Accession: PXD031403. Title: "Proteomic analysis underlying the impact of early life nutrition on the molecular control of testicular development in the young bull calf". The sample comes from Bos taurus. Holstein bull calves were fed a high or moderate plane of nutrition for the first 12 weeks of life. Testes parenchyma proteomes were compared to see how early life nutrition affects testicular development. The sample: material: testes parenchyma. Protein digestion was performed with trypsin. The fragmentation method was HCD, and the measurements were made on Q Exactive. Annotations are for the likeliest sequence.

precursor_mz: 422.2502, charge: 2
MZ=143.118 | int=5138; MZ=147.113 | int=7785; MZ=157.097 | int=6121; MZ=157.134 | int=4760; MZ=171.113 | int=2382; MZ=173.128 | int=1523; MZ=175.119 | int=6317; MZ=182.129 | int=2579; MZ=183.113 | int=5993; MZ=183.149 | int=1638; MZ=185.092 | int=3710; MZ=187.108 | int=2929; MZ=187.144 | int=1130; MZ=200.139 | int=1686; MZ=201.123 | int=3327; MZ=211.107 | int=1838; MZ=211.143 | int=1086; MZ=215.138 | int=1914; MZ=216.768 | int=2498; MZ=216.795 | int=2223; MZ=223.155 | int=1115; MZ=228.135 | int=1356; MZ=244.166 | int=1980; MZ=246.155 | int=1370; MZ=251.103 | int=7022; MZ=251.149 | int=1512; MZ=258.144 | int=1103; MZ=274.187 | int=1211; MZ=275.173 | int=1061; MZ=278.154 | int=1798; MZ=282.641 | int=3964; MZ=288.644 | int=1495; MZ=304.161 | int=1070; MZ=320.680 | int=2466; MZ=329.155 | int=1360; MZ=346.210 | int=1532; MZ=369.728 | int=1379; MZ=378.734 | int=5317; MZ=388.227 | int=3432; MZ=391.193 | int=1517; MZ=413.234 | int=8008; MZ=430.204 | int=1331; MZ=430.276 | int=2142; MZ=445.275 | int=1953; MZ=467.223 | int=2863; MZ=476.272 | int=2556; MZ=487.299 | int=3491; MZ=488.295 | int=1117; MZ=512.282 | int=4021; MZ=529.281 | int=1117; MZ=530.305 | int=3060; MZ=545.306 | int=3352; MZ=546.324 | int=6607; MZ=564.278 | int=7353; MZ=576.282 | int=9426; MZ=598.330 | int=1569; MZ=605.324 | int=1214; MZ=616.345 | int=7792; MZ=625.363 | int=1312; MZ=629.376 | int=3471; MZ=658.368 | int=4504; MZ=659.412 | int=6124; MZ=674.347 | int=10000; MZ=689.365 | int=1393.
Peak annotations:
147.113,y1 +K
275.173,y2 +Q
346.210,y3 +A
445.275,y4 +V
546.324,y5 +T
659.412,y6 +L
378.734,y7(2+) +P
185.092,b2 +SP
258.144,y2-NH3
369.728,y7-H2O(2+)
157.097,a2
Putative peptide: SPLTVAQK [99%]
Mods: none
Precursor mass error: -0.4 ppm
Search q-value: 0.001
Protein match: Exosome complex component 10 (EXOSC10, E1BMZ5)
Location: 723-730
Taxon: Bos taurus
Precursor neutral mass: 842.486 Da